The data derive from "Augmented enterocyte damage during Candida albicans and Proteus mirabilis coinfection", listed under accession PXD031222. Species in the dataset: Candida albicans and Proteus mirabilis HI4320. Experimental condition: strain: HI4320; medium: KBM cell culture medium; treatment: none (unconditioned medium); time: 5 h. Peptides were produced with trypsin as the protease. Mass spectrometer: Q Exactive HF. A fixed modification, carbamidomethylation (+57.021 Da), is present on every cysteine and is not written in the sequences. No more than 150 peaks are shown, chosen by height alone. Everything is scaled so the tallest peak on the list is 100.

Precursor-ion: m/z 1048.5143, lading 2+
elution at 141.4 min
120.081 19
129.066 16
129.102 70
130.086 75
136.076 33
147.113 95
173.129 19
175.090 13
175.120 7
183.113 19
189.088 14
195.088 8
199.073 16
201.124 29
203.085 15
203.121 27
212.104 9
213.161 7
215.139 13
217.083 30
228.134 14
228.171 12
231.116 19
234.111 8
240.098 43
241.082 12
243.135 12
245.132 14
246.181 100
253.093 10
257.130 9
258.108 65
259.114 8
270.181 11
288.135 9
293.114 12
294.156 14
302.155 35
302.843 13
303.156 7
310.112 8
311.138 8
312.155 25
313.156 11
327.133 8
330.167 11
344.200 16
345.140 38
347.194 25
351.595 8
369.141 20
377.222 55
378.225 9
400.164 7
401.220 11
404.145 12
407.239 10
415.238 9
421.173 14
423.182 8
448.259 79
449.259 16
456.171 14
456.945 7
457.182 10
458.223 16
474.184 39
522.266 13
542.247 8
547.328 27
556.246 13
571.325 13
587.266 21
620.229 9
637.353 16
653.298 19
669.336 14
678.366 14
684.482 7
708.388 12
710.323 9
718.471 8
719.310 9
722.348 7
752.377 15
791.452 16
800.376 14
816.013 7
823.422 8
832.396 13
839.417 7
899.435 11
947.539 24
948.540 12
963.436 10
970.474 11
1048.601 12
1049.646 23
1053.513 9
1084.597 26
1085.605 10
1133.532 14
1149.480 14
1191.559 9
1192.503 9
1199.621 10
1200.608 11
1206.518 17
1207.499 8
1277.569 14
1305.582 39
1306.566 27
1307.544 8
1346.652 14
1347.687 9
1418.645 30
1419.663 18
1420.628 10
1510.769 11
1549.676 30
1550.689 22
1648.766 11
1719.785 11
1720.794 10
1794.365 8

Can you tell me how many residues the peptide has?
Residues: 18.

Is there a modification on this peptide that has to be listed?
No modifications to list.

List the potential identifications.
- ISEQEYFDHGVLMVAMVK | 99%

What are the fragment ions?
Imm-F at 120.08; y1-H2O at 129.10; y1-NH3 at 130.09; Imm-Y at 136.08; y1 at 147.11; a2 at 173.13; int(AM-CO) at 175.09; b2-H2O at 183.11; int(SE-CO) at 189.09; int(HG) at 195.09; int(SE-H2O) at 199.07; b2 at 201.12; int(AM) at 203.09; int(MV-CO) at 203.12; int(VL) at 213.16; int(SE) at 217.08; y2-H2O at 228.17; int(MV) at 231.12; int(EQ-H2O) at 240.10; int(LM) at 245.13; y2 at 246.18; int(DH) at 253.09; int(EQ) at 258.11; int(EQ) iso1 at 259.11; int(GVL) at 270.18; int(EY) at 293.11; int(HGV) at 294.16; int(MVA) at 302.16; int(MVA) iso1 at 303.16; int(DHG) at 310.11; int(YF) at 311.14; b3-H2O at 312.16; b3-H2O iso1 at 313.16; b3 at 330.17; int(VLM) at 344.20; int(SEQ) at 345.14; y3 at 377.22; y3 iso1 at 378.23; int(FDH) at 400.16; int(GVLM) at 401.22; int(HGVL) at 407.24; int(LMVA) at 415.24; int(QEY) at 421.17; y4 at 448.26; y4 iso1 at 449.26; int(FDHG) at 457.18; b4 at 458.22; int(SEQE) at 474.18; y5 at 547.33; b5 at 587.27; b11++ at 653.30; y6 at 678.37; y7 at 791.45; y9 at 947.54; y9 iso1 at 948.54; y10 at 1084.60; y10 iso1 at 1085.61; b9 at 1149.48; y11 at 1199.62; b10 at 1206.52; b11 at 1305.58; b12 at 1418.65; b13 at 1549.68; b13 iso1 at 1550.69; b14 at 1648.77; b15 at 1719.79; b15 iso1 at 1720.79